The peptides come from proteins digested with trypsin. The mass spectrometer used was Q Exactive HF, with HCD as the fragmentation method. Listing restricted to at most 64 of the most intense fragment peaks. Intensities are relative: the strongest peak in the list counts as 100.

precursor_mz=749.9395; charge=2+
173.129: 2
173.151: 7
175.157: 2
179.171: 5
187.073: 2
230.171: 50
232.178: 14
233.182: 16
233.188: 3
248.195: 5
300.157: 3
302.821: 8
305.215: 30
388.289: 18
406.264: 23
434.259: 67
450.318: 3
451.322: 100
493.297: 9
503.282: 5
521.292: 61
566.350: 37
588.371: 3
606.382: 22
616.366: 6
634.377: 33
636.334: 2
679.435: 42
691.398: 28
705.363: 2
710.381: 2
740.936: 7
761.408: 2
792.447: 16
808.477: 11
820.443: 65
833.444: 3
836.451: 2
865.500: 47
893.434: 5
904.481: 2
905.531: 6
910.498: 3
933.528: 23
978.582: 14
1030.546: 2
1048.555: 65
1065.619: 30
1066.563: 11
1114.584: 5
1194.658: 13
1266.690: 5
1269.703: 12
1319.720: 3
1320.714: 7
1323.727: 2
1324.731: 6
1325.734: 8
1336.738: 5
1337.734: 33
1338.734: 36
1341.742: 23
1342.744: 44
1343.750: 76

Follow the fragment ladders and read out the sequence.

The precursor ion (m/z 749.9395, charge 2+) has a neutral mass of 1497.864 Da.

Start at 19.018 (water plus a proton) and follow the y series from the C-terminus:
y1 451.322: +432.304 = K(+304.21)
y2 566.350: +115.028 = D
y3 679.435: +113.085 = L/I
y4 808.477: +129.042 = E
y5 865.500: +57.023 = G
y6 978.582: +113.082 = L/I
y7 1065.619: +87.037 = S
End of the y ladder to MH+: 433.25 = E with the terminal +304.21

b series | from N-terminus | start H+ (1.007):
b1 434.259: +433.252 = E with the terminal +304.21
b2 521.292: +87.033 = S
b3 634.377: +113.085 = L/I
b4 691.398: +57.021 = G
b5 820.443: +129.045 = E
b6 933.528: +113.085 = L/I
b7 1048.555: +115.027 = D
From the last b ion to the whole peptide (MH+ - H2O): 432.31 = K(+304.21)

The peptide assignment is (+304.21)-ESLGELDK(+304.21), for which the calculated mass is 1497.854 Da. The ladders do not distinguish L from I.

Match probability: 0.99
Peaks accounted for:
mz,ion
187.073,internal GE
300.157,internal LGE
305.215,cleaved tag
406.264,a1
434.259,b1
451.322,y1
493.297,a2
503.282,b2-H2O
521.292,b2
566.350,y2
606.382,a3
616.366,b3-H2O
634.377,b3
679.435,y3
691.398,b4
740.936,parent-H2O++
792.447,a5
808.477,y4
820.443,b5
865.500,y5
905.531,a6
933.528,b6
978.582,y6
1030.546,b7-H2O
1048.555,b7
1065.619,y7